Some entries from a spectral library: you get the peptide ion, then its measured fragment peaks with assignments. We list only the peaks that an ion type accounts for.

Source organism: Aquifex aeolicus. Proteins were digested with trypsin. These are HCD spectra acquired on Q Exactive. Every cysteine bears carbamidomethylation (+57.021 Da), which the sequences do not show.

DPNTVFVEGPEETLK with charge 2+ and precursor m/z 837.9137
[185.092,8] [a(2)]
[212.103,11] [internal PN]
[213.087,8] [b(2)]
[216.098,5] [internal NT]
[260.197,3] [y(2)]
[295.139,7] [internal PNT-H2O]
[297.156,2] [internal NTV-H2O]
[309.121,3] [b(3)-H2O]
[310.104,2] [b(3)-NH3]
[313.151,7] [internal PNT]
[315.167,2] [internal NTV]
[327.130,9] [b(3)]
[361.242,6] [y(3)]
[400.182,5] [a(4)]
[410.167,42] [b(4)-H2O]
[412.220,3] [internal PNTV]
[428.177,30] [b(4)]
[490.285,5] [y(4)]
[499.252,4] [a(5)]
[509.235,31] [b(5)-H2O]
[527.246,15] [b(5)]
[656.305,3] [b(6)-H2O]
[665.853,3] [y(12)-H2O^2]
[674.314,11] [b(6)]
[716.383,10] [y(6)]
[755.376,4] [b(7)-H2O]
[756.356,3] [b(7)-NH3]
[771.892,3] [y(14)-NH3^2]
[773.402,41] [y(7)]
[829.409,3] [p-NH3^2]
[902.445,37] [y(8)]
[1001.515,36] [y(9)]
[1130.571,4] [y(10)-H2O]
[1148.583,100] [y(10)]
[1247.651,29] [y(11)]
[1348.703,11] [y(12)]
[1462.738,4] [y(13)]
Match probability: 0.99

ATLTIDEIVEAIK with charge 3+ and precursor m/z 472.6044
[155.081,3] [b(2)-H2O]
[173.092,20] [b(2)]
[185.164,5] [internal IV-CO]
[187.144,32] [internal TL-CO]
[197.129,11] [internal TL-H2O]
[201.087,8] [internal EA]
[201.123,9] [internal ID-CO]
[213.159,7] [internal IV]
[215.138,23] [internal TL]
[217.081,6] [internal DE-CO]
[229.118,23] [internal ID]
[245.076,16] [internal DE]
[260.196,16] [y(2)]
[268.165,19] [b(3)-H2O]
[280.175,5] [y(5)^2]
[286.177,6] [b(3)]
[300.155,36] [internal VEA]
[312.155,4] [internal TID-H2O]
[314.171,4] [internal EAI]
[330.165,7] [internal TID]
[331.234,31] [y(3)]
[342.202,7] [internal EIV]
[358.161,9] [internal IDE]
[369.212,25] [b(4)-H2O]
[387.224,14] [b(4)]
[413.238,11] [internal IVEA]
[442.265,12] [y(4)-H2O]
[457.227,3] [internal DEIV]
[460.276,54] [y(4)]
[482.296,10] [b(5)-H2O]
[559.344,100] [y(5)]
[597.328,5] [b(6)-H2O]
[615.336,7] [b(6)]
[672.429,22] [y(6)]
[726.363,11] [b(7)-H2O]
[744.377,4] [b(7)]
[783.461,3] [y(7)-H2O]
[801.468,12] [y(7)]
[898.485,4] [y(8)-H2O]
[916.497,20] [y(8)]
[1029.573,6] [y(9)]
Match probability: 0.99

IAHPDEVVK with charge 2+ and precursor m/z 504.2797
[157.134,11] [a(2)]
[181.107,3] [internal AH-CO]
[185.128,4] [b(2)]
[209.103,17] [internal AH]
[213.086,3] [internal PD]
[235.118,3] [internal HP]
[246.181,9] [y(2)]
[304.177,7] [b(3)-H2O]
[322.187,44] [b(3)]
[342.129,13] [internal PDE]
[345.249,5] [y(3)]
[403.215,6] [y(7)-H2O^2]
[412.219,57] [y(7)^2]
[441.197,22] [internal PDEV]
[447.737,14] [y(8)^2]
[474.294,10] [y(4)]
[540.268,11] [internal PDEVV]
[589.315,4] [y(5)]
[663.311,12] [b(6)]
[686.372,100] [y(6)]
[734.383,4] [a(7)]
[762.379,20] [b(7)]
[823.431,9] [y(7)]
[861.443,7] [b(8)]
Match probability: 0.99

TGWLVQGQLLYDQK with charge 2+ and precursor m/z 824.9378
[159.092,100] [imm W]
[185.164,8] [internal LV-CO]
[213.160,6] [internal LV]
[228.134,7] [internal VQ]
[244.110,9] [internal GW]
[257.161,8] [y(2)-H2O]
[258.145,15] [y(2)-NH3]
[272.176,6] [internal WL-CO]
[275.171,20] [y(2)]
[299.172,6] [internal GQL]
[300.171,8] [internal WL]
[314.146,4] [internal QGQ]
[345.155,93] [b(3)]
[357.190,6] [internal GWL]
[390.197,17] [y(3)]
[412.258,4] [internal GQLL]
[430.247,8] [a(4)]
[440.232,4] [b(4)-H2O]
[458.239,35] [b(4)]
[529.317,8] [a(5)]
[553.261,34] [y(4)]
[557.310,15] [b(5)]
[666.346,20] [y(5)]
[685.364,5] [b(6)]
[779.428,13] [y(6)]
[890.466,4] [y(7)-NH3]
[907.492,4] [y(7)]
[964.507,53] [y(8)]
[1074.556,8] [y(9)-H2O]
[1075.546,33] [y(9)-NH3]
[1092.568,30] [y(9)]
[1191.634,38] [y(10)]
[1304.721,18] [y(11)]
Match probability: 0.99

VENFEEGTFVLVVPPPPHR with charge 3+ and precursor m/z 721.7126
[169.134,1] [internal VP-CO]
[185.164,1] [internal VL-CO]
[195.113,1] [internal PP]
[197.129,1] [internal VP]
[201.123,5] [a(2)]
[213.160,2] [internal VL]
[229.118,6] [b(2)]
[234.123,1] [internal NF-CO]
[253.645,3] [y(4)^2]
[262.119,1] [internal NF]
[302.171,8] [y(5)^2]
[343.161,3] [b(3)]
[350.698,23] [y(6)^2]
[391.161,1] [internal ENF]
[409.231,2] [y(3)]
[462.233,1] [a(4)]
[489.258,2] [y(4)-NH3]
[490.228,1] [b(4)]
[506.284,9] [y(4)]
[526.276,2] [internal PPPPH]
[586.313,1] [y(5)-NH3]
[603.336,15] [y(5)]
[619.270,2] [b(5)]
[683.364,3] [y(6)-NH3]
[700.389,100] [y(6)]
[799.457,14] [y(7)]
[888.372,4] [b(8)-H2O]
[898.526,7] [y(8)]
[906.387,4] [b(8)]
[1011.609,4] [y(9)]
[1035.441,7] [b(9)-H2O]
[1053.452,8] [b(9)]
[1134.507,4] [b(10)-H2O]
[1135.506,5] [b(10)-H2O isotope]
[1152.520,11] [b(10)]
[1247.601,2] [b(11)-H2O]
[1265.601,4] [b(11)]
Match probability: 0.99